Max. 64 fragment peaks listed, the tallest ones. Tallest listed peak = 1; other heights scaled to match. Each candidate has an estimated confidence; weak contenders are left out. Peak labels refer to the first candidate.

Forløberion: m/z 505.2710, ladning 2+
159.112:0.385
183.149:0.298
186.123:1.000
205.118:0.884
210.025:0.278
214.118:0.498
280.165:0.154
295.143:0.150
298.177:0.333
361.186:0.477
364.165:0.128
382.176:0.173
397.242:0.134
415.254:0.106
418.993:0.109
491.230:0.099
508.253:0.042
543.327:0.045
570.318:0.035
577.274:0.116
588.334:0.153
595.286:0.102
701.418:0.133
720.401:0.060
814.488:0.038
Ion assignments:
- 186.123: a(2)
- 205.118: y(2)
- 214.118: b(2)
- 280.165: SPL-H2O internal
- 295.143: FF internal
- 298.177: SPL internal
- 361.186: b(3)
- 364.165: FFS-H2O internal
- 382.176: FFS internal
- 397.242: y(4)-H2O
- 415.254: y(4)
- 491.230: b(4)-NH3
- 508.253: b(4)
- 577.274: b(5)-H2O
- 595.286: b(5)
Peptide call: NVFFSPLSV [99%]
Modified residues: none
Elemental formula: C49H72N10O13
Bonds covered: 5 of 8
Neutral mass: 1008.527 Da
Termini: one end was not made by the enzyme
Order not shown by the fragments: N1-V2, P6-L7, S8-V9

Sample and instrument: The sample was prepared from Salmo salar. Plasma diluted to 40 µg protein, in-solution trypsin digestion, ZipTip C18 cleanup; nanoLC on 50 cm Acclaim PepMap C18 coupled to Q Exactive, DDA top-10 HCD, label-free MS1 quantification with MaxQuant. Sample details: material: blood plasma. Proteins were cut into peptides with trypsin. Data acquired on Q Exactive.